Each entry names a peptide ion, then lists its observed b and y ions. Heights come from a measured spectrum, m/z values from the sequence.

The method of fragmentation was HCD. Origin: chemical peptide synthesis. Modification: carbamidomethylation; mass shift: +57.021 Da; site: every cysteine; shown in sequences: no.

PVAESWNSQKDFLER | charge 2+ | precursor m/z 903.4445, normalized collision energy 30
    mz 175.119 intensity 32 y1
    mz 197.128 intensity 48 b2
    mz 268.166 intensity 46 b3
    mz 304.162 intensity 11 y2
    mz 397.208 intensity 38 b4
    mz 417.246 intensity 9 y3
    mz 484.240 intensity 19 b5
    mz 564.314 intensity 57 y4
    mz 568.788 intensity 3 y9^2+
    mz 661.828 intensity 8 y10^2+
    mz 670.320 intensity 7 b6
    mz 679.341 intensity 29 y5
    mz 705.344 intensity 34 y11^2+
    mz 769.865 intensity 24 y12^2+
    mz 784.362 intensity 7 b7
    mz 805.384 intensity 100 y13^2+
    mz 807.436 intensity 20 y6
    mz 854.918 intensity 31 y14^2+
    mz 871.394 intensity 4 b8
    mz 935.495 intensity 17 y7
    mz 999.453 intensity 3 b9
    mz 1022.527 intensity 42 y8
    mz 1127.548 intensity 3 b10
    mz 1136.569 intensity 61 y9
    mz 1242.575 intensity 15 b11
    mz 1322.649 intensity 35 y10
    mz 1389.643 intensity 5 b12
    mz 1409.681 intensity 42 y11
    mz 1502.727 intensity 2 b13
    mz 1538.723 intensity 15 y12
    mz 1609.760 intensity 18 y13
    mz 1631.770 intensity 5 b14

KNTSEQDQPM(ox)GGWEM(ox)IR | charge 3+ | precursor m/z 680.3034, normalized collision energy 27
    mz 175.119 intensity 5 y1
    mz 243.145 intensity 2 b2
    mz 288.203 intensity 2 y2
    mz 344.193 intensity 3 b3
    mz 344.667 intensity 1 b6^2+
    mz 375.684 intensity 1 y5^2+
    mz 402.180 intensity 6 b7^2+
    mz 431.225 intensity 2 b4
    mz 435.238 intensity 4 y3
    mz 466.209 intensity 4 b8^2+
    mz 506.223 intensity 5 y8^2+
    mz 514.736 intensity 3 b9^2+
    mz 554.749 intensity 100 y9^2+
    mz 560.267 intensity 7 b5
    mz 564.281 intensity 9 y4
    mz 588.253 intensity 2 b10^2+
    mz 688.326 intensity 8 b6
    mz 740.321 intensity 1 y12^2+
    mz 750.360 intensity 8 y5
    mz 803.353 intensity 14 b7
    mz 807.382 intensity 7 y6
    mz 864.403 intensity 31 y7
    mz 931.412 intensity 31 b8
    mz 1011.439 intensity 6 y8
    mz 1108.491 intensity 13 y9

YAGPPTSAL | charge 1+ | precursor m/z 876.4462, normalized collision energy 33
    mz 203.139 intensity 1 y2
    mz 235.108 intensity 5 b2
    mz 290.171 intensity 1 y3
    mz 292.129 intensity 14 b3
    mz 389.182 intensity 6 b4
    mz 391.219 intensity 1 y4
    mz 486.235 intensity 4 b5
    mz 488.271 intensity 22 y5
    mz 585.324 intensity 100 y6
    mz 587.282 intensity 4 b6
    mz 642.346 intensity 14 y7
    mz 674.314 intensity 5 b7
    mz 713.383 intensity 2 y8
    mz 745.352 intensity 5 b8

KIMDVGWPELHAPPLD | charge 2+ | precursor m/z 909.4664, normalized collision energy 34
    mz 242.186 intensity 2 b2
    mz 247.129 intensity 3 y2
    mz 344.182 intensity 22 y3
    mz 373.227 intensity 3 b3
    mz 441.234 intensity 100 y4
    mz 488.254 intensity 5 b4
    mz 512.271 intensity 4 y5
    mz 587.322 intensity 4 b5
    mz 644.344 intensity 2 b6
    mz 649.330 intensity 2 y6
    mz 653.834 intensity 2 b11^2+
    mz 689.353 intensity 2 b12^2+
    mz 737.879 intensity 1 b13^2+
    mz 762.414 intensity 2 y7
    mz 786.406 intensity 1 b14^2+
    mz 830.423 intensity 7 b7
    mz 891.457 intensity 1 y8
    mz 927.476 intensity 1 b8
    mz 988.510 intensity 7 y9
    mz 1056.518 intensity 2 b9
    mz 1169.602 intensity 4 b10
    mz 1174.589 intensity 1 y10
    mz 1231.611 intensity 3 y11
    mz 1306.661 intensity 4 b11
    mz 1330.679 intensity 1 y12
    mz 1377.698 intensity 6 b12

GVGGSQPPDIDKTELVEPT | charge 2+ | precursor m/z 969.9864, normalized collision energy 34
    mz 120.066 intensity 14 y1
    mz 157.097 intensity 4 b2
    mz 214.119 intensity 2 b3
    mz 217.118 intensity 100 y2
    mz 271.140 intensity 5 b4
    mz 346.161 intensity 3 y3
    mz 358.172 intensity 5 b5
    mz 486.231 intensity 6 b6
    mz 583.283 intensity 3 b7
    mz 680.336 intensity 1 b8
    mz 691.333 intensity 1 b14^2+
    mz 727.375 intensity 1 y13^2+
    mz 795.363 intensity 2 b9
    mz 797.410 intensity 2 b16^2+
    mz 908.447 intensity 2 b10
    mz 910.457 intensity 1 b18^2+
    mz 916.499 intensity 1 y8
    mz 1023.474 intensity 1 b11
    mz 1031.526 intensity 1 y9
    mz 1259.637 intensity 1 y11
    mz 1356.689 intensity 1 y12
    mz 1381.659 intensity 2 b14
    mz 1453.742 intensity 7 y13
    mz 1494.743 intensity 2 b15
    mz 1593.812 intensity 2 b16
    mz 1722.854 intensity 3 b17

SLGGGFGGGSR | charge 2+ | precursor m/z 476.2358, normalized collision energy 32
    mz 175.119 intensity 3 y1
    mz 201.123 intensity 14 b2
    mz 258.145 intensity 3 b3
    mz 262.151 intensity 1 y2
    mz 290.646 intensity 2 y6^2+
    mz 315.166 intensity 1 b4
    mz 319.172 intensity 1 y3
    mz 347.667 intensity 1 y8^2+
    mz 372.188 intensity 1 b5
    mz 376.194 intensity 4 y4
    mz 432.720 intensity 1 y10^2+
    mz 433.215 intensity 21 y5
    mz 580.284 intensity 6 y6
    mz 637.305 intensity 8 y7
    mz 694.327 intensity 14 y8
    mz 751.348 intensity 100 y9
    mz 864.432 intensity 1 y10

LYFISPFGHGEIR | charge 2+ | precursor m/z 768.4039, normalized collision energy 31
    mz 175.119 intensity 21 y1
    mz 277.155 intensity 94 b2
    mz 288.203 intensity 24 y2
    mz 424.223 intensity 45 b3
    mz 456.738 intensity 30 y8^2+
    mz 474.267 intensity 7 y4
    mz 500.254 intensity 36 y9^2+
    mz 537.307 intensity 4 b4
    mz 556.796 intensity 7 y10^2+
    mz 611.326 intensity 7 y5
    mz 624.339 intensity 7 b5
    mz 630.330 intensity 19 y11^2+
    mz 668.347 intensity 13 y6
    mz 711.862 intensity 10 y12^2+
    mz 815.416 intensity 13 y7
    mz 912.469 intensity 100 y8
    mz 999.501 intensity 88 y9
    mz 1112.585 intensity 33 y10
    mz 1119.562 intensity 7 b10
    mz 1259.653 intensity 23 y11
    mz 1422.716 intensity 6 y12

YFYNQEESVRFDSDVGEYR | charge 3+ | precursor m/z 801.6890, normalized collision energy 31
    mz 175.119 intensity 8 y1
    mz 311.139 intensity 39 b2
    mz 338.182 intensity 19 y2
    mz 474.202 intensity 2 b3
    mz 524.246 intensity 5 y4
    mz 588.245 intensity 1 b4
    mz 622.289 intensity 8 y10^2+
    mz 623.315 intensity 28 y5
    mz 671.823 intensity 5 y11^2+
    mz 715.339 intensity 18 y12^2+
    mz 779.860 intensity 21 y13^2+
    mz 825.374 intensity 16 y7
    mz 844.382 intensity 28 y14^2+
    mz 890.876 intensity 4 b14^2+
    mz 908.411 intensity 24 y15^2+
    mz 940.401 intensity 2 y8
    mz 940.410 intensity 2 b15^2+
    mz 965.432 intensity 60 y16^2+
    mz 1046.964 intensity 100 y17^2+
    mz 1087.469 intensity 5 y9
    mz 1120.498 intensity 16 y18^2+

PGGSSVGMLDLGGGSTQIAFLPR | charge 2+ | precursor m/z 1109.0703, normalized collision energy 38
    mz 155.081 intensity 100 b2
    mz 175.119 intensity 65 y1
    mz 212.103 intensity 61 b3
    mz 272.172 intensity 76 y2
    mz 299.135 intensity 63 b4
    mz 385.256 intensity 26 y3
    mz 386.167 intensity 23 b5
    mz 532.324 intensity 21 y4
    mz 603.361 intensity 39 y5
    mz 673.297 intensity 13 b8
    mz 901.408 intensity 15 b10
    mz 1146.627 intensity 23 y11
    mz 1203.648 intensity 66 y12
    mz 1316.732 intensity 42 y13
    mz 1431.759 intensity 34 y14
    mz 1544.843 intensity 19 y15
    mz 1732.905 intensity 18 y17

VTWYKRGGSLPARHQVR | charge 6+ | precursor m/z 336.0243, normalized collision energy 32
    mz 175.119 intensity 54 y1
    mz 201.123 intensity 2 b2
    mz 270.156 intensity 5 y4^2+
    mz 274.187 intensity 6 y2
    mz 288.503 intensity 15 y7^3+
    mz 348.207 intensity 5 y5^2+
    mz 355.209 intensity 4 y9^3+
    mz 383.725 intensity 36 y6^2+
    mz 387.203 intensity 1 b3
    mz 402.246 intensity 11 y3
    mz 432.252 intensity 100 y7^2+
    mz 445.257 intensity 5 y12^3+
    mz 446.245 intensity 3 b7^2+
    mz 487.955 intensity 24 y13^3+
    mz 488.794 intensity 2 y8^2+
    mz 532.310 intensity 3 y9^2+
    mz 537.295 intensity 2 b14^3+
    mz 539.305 intensity 12 y4
    mz 542.310 intensity 16 y14^3+
    mz 560.820 intensity 1 y10^2+
    mz 589.331 intensity 5 y11^2+
    mz 604.336 intensity 2 y15^3+
    mz 658.859 intensity 2 b12^2+

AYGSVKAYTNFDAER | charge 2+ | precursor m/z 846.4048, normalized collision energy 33
    mz 175.119 intensity 21 y1
    mz 235.108 intensity 27 b2
    mz 292.129 intensity 18 b3
    mz 304.162 intensity 2 y2
    mz 375.199 intensity 36 y3
    mz 379.161 intensity 21 b4
    mz 478.230 intensity 3 b5
    mz 490.226 intensity 5 y4
    mz 606.325 intensity 6 b6
    mz 607.794 intensity 22 y10^2+
    mz 637.294 intensity 9 y5
    mz 657.328 intensity 3 y11^2+
    mz 677.362 intensity 17 b7
    mz 700.844 intensity 3 y12^2+
    mz 729.355 intensity 14 y13^2+
    mz 751.337 intensity 11 y6
    mz 810.886 intensity 7 y14^2+
    mz 840.425 intensity 5 b8
    mz 852.385 intensity 32 y7
    mz 1015.448 intensity 62 y8
    mz 1086.485 intensity 100 y9
    mz 1214.580 intensity 56 y10
    mz 1313.648 intensity 11 y11
    mz 1317.611 intensity 2 b12
    mz 1400.680 intensity 4 y12
    mz 1457.702 intensity 8 y13

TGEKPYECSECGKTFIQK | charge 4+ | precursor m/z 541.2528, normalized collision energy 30
    mz 147.113 intensity 36 y1
    mz 159.076 intensity 28 b2
    mz 275.171 intensity 11 y2
    mz 288.119 intensity 4 b3
    mz 388.255 intensity 4 y3
    mz 411.248 intensity 6 y7^2+
    mz 453.213 intensity 11 y11^3+
    mz 491.263 intensity 13 y8^2+
    mz 513.267 intensity 19 b5
    mz 555.784 intensity 14 y9^2+
    mz 582.932 intensity 8 y14^3+
    mz 599.300 intensity 31 y10^2+
    mz 625.631 intensity 30 y15^3+
    mz 636.372 intensity 11 y5
    mz 668.645 intensity 10 y16^3+
    mz 676.330 intensity 18 b6
    mz 679.316 intensity 52 y11^2+
    mz 687.652 intensity 100 y17^3+
    mz 743.837 intensity 15 y12^2+
    mz 805.373 intensity 13 b7
    mz 825.369 intensity 7 y13^2+
    mz 873.895 intensity 64 y14^2+
    mz 887.874 intensity 6 b15^2+
    mz 981.519 intensity 7 y8
    mz 1197.593 intensity 5 y10

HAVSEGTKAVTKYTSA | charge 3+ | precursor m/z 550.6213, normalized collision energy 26
    mz 177.087 intensity 38 y2
    mz 209.103 intensity 90 b2
    mz 278.135 intensity 18 y3
    mz 308.172 intensity 21 b3
    mz 405.709 intensity 6 b8^2+
    mz 441.227 intensity 65 b9^2+
    mz 484.774 intensity 34 y9^2+
    mz 490.762 intensity 50 b10^2+
    mz 524.246 intensity 37 b5
    mz 535.298 intensity 9 y10^2+
    mz 541.285 intensity 19 b11^2+
    mz 563.809 intensity 52 y11^2+
    mz 569.293 intensity 12 y5
    mz 581.268 intensity 18 b6
    mz 605.333 intensity 37 b12^2+
    mz 670.341 intensity 65 y6
    mz 671.846 intensity 25 y13^2+
    mz 682.315 intensity 58 b7
    mz 686.865 intensity 47 b13^2+
    mz 721.380 intensity 100 y14^2+
    mz 737.388 intensity 24 b14^2+
    mz 756.899 intensity 94 y15^2+
    mz 769.409 intensity 49 y7
    mz 810.410 intensity 17 b8
    mz 840.446 intensity 62 y8